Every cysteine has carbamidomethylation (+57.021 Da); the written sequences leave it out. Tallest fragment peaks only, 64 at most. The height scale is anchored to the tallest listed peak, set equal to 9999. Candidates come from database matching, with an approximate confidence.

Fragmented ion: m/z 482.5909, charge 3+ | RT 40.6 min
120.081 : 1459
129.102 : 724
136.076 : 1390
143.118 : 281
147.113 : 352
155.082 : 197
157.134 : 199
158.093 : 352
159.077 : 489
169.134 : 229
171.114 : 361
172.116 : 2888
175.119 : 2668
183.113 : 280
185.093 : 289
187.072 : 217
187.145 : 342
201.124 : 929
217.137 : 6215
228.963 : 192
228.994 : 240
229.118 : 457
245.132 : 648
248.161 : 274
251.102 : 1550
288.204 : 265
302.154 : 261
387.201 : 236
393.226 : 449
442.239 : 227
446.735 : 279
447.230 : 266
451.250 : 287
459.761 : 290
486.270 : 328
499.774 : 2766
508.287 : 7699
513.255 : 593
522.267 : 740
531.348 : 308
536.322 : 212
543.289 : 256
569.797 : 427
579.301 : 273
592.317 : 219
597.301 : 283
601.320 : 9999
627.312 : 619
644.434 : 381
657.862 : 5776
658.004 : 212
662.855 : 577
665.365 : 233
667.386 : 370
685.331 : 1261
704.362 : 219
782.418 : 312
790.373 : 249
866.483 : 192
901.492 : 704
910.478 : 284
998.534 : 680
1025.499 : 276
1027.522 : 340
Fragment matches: 601.320 (y10(2+)) | 508.287 (y8(2+)) | 217.137 (a2) | 657.862 (y11(2+)) | 499.774 (y8-NH3(2+)) | 175.119 (y1) | 120.081 (imm. F) | 901.492 (y7-NH3) | 998.534 (y8-NH3) | 245.132 (b2) | 159.077 (internal-GE-CO) | 171.114 (internal-LG) | 158.093 (y1-NH3) | 459.761 (y7(2+)) | 451.250 (y7-NH3(2+)) | 143.118 (internal-LG-CO) | 288.204 (y2) | 302.154 (b3) | 665.365 (y5) | 592.317 (y10-H2O(2+)) | 187.072 (internal-GE) | 536.322 (y4)
Candidate: MLGEPPREFTIR, 99%
Modified residues: none; Elemental formula: C64H104N18O18S; Explained intensity: 67%; Backbone bonds with an ion: 9 of 11

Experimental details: The sample: organism: Metallosphaera javensis and Candidatus Micrarchaeota ARM-1; material: whole cells; treatment: co-culture with symbiont ARM-1. The digesting enzyme was trypsin. Acquired on Orbitrap Exploris 480 with HCD.